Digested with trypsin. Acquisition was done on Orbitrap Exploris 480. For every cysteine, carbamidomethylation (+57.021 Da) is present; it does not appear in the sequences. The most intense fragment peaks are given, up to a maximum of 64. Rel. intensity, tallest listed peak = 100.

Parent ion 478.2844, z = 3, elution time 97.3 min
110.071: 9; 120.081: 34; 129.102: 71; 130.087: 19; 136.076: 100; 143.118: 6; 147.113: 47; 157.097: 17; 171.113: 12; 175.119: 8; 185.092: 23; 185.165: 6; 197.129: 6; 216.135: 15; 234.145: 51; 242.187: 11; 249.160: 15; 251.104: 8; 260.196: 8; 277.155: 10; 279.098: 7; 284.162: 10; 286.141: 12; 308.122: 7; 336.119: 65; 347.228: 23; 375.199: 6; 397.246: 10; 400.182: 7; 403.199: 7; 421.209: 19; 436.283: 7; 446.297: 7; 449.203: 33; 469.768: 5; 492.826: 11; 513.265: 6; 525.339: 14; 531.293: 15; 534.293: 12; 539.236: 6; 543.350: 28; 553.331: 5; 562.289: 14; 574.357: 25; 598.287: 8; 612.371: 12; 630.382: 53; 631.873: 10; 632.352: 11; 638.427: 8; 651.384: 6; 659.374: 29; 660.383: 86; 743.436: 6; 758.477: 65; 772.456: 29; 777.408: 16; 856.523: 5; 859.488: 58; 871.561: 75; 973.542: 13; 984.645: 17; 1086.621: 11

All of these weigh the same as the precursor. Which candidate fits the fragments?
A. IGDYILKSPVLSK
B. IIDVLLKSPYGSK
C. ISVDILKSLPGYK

Option A. Count the b and y ions that match: 19 for A, 3 for B and 3 for C.

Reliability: firm, 99%
Identified fragments:
mz,ion
129.10,y1-H2O
130.09,y1-NH3
136.08,immonium Y
143.12,a2
147.11,y1
157.10,internal-SP-CO
171.11,b2
185.09,internal-SP
197.13,internal-PV
216.14,y2-H2O
234.15,y2
242.19,internal-LK
249.16,internal-YI-CO
251.10,internal-DY-CO
277.16,internal-YI
279.10,internal-DY
284.16,internal-SPV
286.14,b3
336.12,internal-GDY
347.23,y3
397.25,internal-SPVL
421.21,a4
436.28,y8^2
446.30,y4
449.20,b4
492.83,y9^2
525.34,y5-H2O
534.29,a5
543.35,y5
562.29,b5
574.36,y10^2
612.37,y6-H2O
630.38,y6
631.87,y11^2
660.38,y12^2
758.48,y7
871.56,y8
984.65,y9
1086.62,b10